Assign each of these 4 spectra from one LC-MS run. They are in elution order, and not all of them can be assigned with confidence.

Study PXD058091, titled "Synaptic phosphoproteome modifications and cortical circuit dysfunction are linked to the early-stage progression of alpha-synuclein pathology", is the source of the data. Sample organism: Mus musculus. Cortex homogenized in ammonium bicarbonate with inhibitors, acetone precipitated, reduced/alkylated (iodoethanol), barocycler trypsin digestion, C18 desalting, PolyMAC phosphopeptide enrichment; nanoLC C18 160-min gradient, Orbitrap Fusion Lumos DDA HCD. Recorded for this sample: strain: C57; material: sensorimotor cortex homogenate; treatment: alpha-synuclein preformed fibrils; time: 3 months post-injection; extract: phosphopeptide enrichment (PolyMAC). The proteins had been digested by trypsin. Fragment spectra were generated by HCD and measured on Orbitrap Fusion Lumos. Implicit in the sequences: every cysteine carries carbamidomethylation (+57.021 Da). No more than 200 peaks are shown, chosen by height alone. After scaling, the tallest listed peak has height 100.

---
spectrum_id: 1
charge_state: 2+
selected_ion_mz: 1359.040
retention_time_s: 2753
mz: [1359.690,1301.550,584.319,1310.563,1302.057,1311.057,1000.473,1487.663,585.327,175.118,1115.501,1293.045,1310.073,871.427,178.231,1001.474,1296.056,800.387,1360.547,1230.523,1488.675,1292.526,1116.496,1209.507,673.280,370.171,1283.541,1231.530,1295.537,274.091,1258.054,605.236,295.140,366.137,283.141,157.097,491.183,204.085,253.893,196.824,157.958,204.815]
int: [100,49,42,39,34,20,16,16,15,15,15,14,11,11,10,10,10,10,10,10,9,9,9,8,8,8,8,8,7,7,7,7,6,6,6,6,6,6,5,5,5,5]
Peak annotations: 157.097 is a2, 175.118 is y1, 283.141 is int(PQG), 295.140 is b3-H2O, 370.171 is b4, 584.319 is y4, 585.327 is y4 M+1, 673.280 is b7, 800.387 is y6, 871.427 is y7, 1000.473 is y8, 1001.474 is y8 M+1, 1115.501 is y9, 1116.496 is y9 M+1, 1230.523 is y10, 1231.530 is y10 M+1, 1487.663 is y12, 1488.675 is y12 M+1
ID: SPQGSSESTS[Phospho]SDKEDDEATDYVFR (confidence 0.25); alternatively SPQGSSES[Phospho]TSSDKEDDEATDYVFR (confidence 0.20); alternatively SPQGSSESTSS[Phospho]DKEDDEATDYVFR (confidence 0.20); alternatively SPQGSSEST[Phospho]SSDKEDDEATDYVFR (confidence 0.15)
Too few site-determining ions to place the modification firmly.
Neutral mass: 2716.065 Da

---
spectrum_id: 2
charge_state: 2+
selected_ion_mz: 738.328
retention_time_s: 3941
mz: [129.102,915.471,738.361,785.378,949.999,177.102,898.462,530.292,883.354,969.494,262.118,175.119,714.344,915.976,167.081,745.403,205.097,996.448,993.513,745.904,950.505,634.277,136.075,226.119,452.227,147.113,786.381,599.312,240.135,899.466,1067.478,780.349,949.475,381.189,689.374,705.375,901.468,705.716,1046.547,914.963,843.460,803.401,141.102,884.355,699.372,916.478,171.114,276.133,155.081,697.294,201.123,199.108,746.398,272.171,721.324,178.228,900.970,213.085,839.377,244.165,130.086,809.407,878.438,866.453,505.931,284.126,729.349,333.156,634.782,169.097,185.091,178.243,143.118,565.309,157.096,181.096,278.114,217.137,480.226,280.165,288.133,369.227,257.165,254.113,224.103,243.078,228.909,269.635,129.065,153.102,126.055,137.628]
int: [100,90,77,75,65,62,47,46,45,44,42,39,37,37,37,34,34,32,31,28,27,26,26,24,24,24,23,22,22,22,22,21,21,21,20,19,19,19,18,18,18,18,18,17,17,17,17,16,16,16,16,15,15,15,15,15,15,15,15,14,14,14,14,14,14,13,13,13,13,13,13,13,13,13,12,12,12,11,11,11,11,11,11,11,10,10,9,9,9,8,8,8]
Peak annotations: 129.102 is y1-H2O, 130.086 is y1-NH3, 147.113 is y1, 177.102 is a2, 205.097 is b2, 262.118 is b3, 276.133 is int(GFA), 452.227 is a5, 480.226 is b5, 530.292 is y5, 599.312 is y6-H3PO4, 697.294 is y6, 714.344 is y7-H3PO4, 785.378 is y8-H3PO4, 786.381 is y8-H3PO4 M+1, 883.354 is y8, 884.355 is y8 M+1, 898.462 is y9-H3PO4, 899.466 is y9-H3PO4 M+1, 969.494 is y10-H3PO4, 996.448 is y9, 1067.478 is y10
ID: GFGFAIADS[Phospho]PTGQK (confidence 0.90)
Protein: Membrane-associated guanylate kinase, WW and PDZ domain-containing protein 3 (Magi3, Q9EQJ9)
Taxon: Mus musculus
Neutral mass: 1474.641 Da

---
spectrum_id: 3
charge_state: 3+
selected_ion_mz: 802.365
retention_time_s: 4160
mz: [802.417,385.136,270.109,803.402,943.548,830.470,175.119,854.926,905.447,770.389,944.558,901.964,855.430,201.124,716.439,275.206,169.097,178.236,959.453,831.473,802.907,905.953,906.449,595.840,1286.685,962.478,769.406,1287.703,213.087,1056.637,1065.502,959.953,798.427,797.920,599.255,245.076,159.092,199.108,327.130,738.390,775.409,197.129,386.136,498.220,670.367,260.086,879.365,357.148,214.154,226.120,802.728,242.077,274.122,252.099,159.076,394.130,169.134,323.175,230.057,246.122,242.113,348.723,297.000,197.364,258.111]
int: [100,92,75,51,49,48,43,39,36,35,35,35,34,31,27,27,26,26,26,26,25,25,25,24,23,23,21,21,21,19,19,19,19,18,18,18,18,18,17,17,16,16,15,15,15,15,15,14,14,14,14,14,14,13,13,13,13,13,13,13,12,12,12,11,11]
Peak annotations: 242.077 is int(DGS-H2O), 260.086 is int(DGS), 270.109 is b3-H3PO4, 275.206 is y2, 385.136 is b4-H3PO4, 386.136 is b4-H3PO4 M+1, 498.220 is b5-H3PO4, 599.255 is b6-H3PO4, 716.439 is y6, 830.470 is y7, 831.473 is y7 M+1, 854.926 is y15 2+, 855.430 is y15 2+ M+1, 905.447 is y16 2+, 905.953 is y16 2+ M+1, 906.449 is y16 2+ M+2, 943.548 is y8, 944.558 is y8 M+1, 1056.637 is y9, 1286.685 is y11
ID: S[Phospho]AEDLTDGSYDDILNAEQLKK (confidence 0.99)
Protein: Armadillo repeat-containing protein 10 (Armc10, Q9D0L7)
Taxon: Mus musculus
Neutral mass: 2404.073 Da

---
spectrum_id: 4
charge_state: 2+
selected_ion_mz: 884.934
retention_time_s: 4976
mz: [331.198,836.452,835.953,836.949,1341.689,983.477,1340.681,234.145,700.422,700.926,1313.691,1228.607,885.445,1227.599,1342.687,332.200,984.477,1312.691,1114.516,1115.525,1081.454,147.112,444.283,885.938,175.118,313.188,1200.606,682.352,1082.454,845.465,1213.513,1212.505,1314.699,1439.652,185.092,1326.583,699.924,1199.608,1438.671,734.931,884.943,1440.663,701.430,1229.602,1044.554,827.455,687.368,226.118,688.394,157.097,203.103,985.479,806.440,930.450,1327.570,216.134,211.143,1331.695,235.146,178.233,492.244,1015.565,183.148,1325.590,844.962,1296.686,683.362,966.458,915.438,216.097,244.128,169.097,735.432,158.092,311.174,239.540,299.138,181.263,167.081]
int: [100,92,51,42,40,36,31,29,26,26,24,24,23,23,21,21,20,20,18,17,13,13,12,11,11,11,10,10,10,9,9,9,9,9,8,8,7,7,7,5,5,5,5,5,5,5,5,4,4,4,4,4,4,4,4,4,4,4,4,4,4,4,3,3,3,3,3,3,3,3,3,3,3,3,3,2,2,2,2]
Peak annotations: 147.112 is y1, 157.097 is int(PS-CO), 167.081 is int(PS-H2O), 183.148 is int(LP-CO), 185.092 is int(PS), 211.143 is int(LP), 216.134 is y2-H2O, 234.145 is y2, 235.146 is y2 M+1, 313.188 is y3-H2O, 331.198 is y3, 332.200 is y3 M+1, 444.283 is y4, 492.244 is b9-H3PO4 2+, 682.352 is b6-H3PO4, 687.368 is y12 2+, 688.394 is y6, 835.953 is precursor-H3PO4 2+, 836.452 is precursor-H3PO4 2+ M+1, 836.949 is precursor-H3PO4 2+ M+2, 983.477 is b9-H3PO4, 984.477 is b9-H3PO4 M+1, 985.479 is b9-H3PO4 M+2, 1081.454 is b9, 1082.454 is b9 M+1, 1114.516 is b10-H3PO4, 1115.525 is b10-H3PO4 M+1, 1200.606 is y11-NH3, 1212.505 is b10, 1213.513 is b10 M+1, 1227.599 is b11-H3PO4, 1228.607 is b11-H3PO4 M+1, 1229.602 is b11-H3PO4 M+2, 1325.590 is b11, 1340.681 is b12-H3PO4, 1341.689 is b12-H3PO4 M+1, 1342.687 is b12-H3PO4 M+2, 1438.671 is b12
ID: S[Phospho]LDRLDSVDMLLPSK (confidence 0.90); alternatively SLDRLDS[Phospho]VDMLLPSK (confidence 0.10)
Too few site-determining ions to place the modification firmly.
Protein: Disks large-associated protein 4 (Dlgap4, B1AZP2)
Taxon: Mus musculus
Neutral mass: 1767.853 Da